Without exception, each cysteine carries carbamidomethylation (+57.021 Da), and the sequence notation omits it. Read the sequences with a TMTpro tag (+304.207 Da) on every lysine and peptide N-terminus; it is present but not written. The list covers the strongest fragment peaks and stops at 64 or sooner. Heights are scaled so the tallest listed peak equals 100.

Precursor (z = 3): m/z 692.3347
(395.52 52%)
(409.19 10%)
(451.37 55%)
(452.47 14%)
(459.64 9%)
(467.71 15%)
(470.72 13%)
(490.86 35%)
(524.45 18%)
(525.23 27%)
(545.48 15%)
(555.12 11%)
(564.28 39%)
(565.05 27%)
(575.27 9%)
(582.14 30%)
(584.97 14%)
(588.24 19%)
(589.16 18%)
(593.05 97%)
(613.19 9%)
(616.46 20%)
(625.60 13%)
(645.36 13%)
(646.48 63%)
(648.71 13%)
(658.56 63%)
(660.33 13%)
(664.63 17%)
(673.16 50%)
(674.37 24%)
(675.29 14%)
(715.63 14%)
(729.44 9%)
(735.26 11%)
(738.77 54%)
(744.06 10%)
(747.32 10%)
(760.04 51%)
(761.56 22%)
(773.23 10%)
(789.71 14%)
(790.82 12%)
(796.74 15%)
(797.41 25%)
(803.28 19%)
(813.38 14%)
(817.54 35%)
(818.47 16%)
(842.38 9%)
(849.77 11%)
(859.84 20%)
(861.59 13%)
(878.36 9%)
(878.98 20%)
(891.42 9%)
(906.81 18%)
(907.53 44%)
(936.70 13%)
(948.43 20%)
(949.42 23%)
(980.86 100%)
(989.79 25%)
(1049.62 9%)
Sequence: VGNIEYFGMGGYYGFP
Conf.: 0.90
Mods: only the fixed ones; Molecular formula: C93[13C]7H136N18[15N]2O26S; Mass error: -0.4 ppm; Taxon: Mus musculus; Observed mass: 2073.982 Da; Specificity: one end was not made by the enzyme; Stretches of unproven order: V1-N3, I4-E5, Y6-F7, Y12-F15
Peak identities:
ion	m/z
y5	646.48
y8	891.42
y9	948.43
b3	575.27
b5	817.54
b8++	593.05
b9++	658.56
b11++	715.63
b15++	980.86
b5 M+1	818.47

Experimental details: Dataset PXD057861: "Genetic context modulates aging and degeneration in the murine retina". Organism of origin: Mus musculus. Sample conditions: material: retina; mixed conditions: nine mouse strains at 4, 12 and 18 months, both sexes, plus pooled carrier channel. Digested with trypsin. Data were collected with CID fragmentation on Orbitrap Eclipse. The fragment scans are low resolution (about ±0.5 m/z).